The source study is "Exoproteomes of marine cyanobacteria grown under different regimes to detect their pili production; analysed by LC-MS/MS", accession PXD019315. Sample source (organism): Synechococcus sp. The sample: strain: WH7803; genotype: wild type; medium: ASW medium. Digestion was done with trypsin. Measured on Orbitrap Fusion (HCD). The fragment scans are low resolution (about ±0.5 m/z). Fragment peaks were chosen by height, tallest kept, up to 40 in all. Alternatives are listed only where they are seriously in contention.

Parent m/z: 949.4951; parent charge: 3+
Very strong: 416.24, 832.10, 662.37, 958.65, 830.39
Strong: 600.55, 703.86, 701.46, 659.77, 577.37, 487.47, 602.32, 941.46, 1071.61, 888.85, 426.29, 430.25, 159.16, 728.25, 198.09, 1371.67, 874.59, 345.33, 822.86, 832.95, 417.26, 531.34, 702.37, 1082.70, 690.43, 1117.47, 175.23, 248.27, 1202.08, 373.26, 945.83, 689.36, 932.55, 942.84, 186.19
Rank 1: GTGEVLGAHIYGLHAADLIQEVAN[Deamidated]AVAR
Certainty: fairly high
Calculated mass: 2845.4723 Da
Mass error: -3.1 ppm
Share of listed intensity explained: 53%
Protein match: Dihydrolipoyl dehydrogenase (lpdA, A0A2P7EGE0)
Residues: 424-451
Neutral mass: 2845.463 Da
Peaks accounted for: 175.23 = y1, 345.33 = y3, 416.24 = y4, 531.34 = y5, 602.32 = y6, 701.46 = y7, 830.39 = y8, 958.65 = y9, 1071.61 = y10, 1117.47 = y21²⁺, 1202.08 = y23²⁺, 159.16 = b2, 703.86 = b14²⁺, 832.10 = b17²⁺, 888.85 = b18²⁺, 198.09 = b3-H2O, 426.29 = b5-H2O, 417.26 = y4 iso1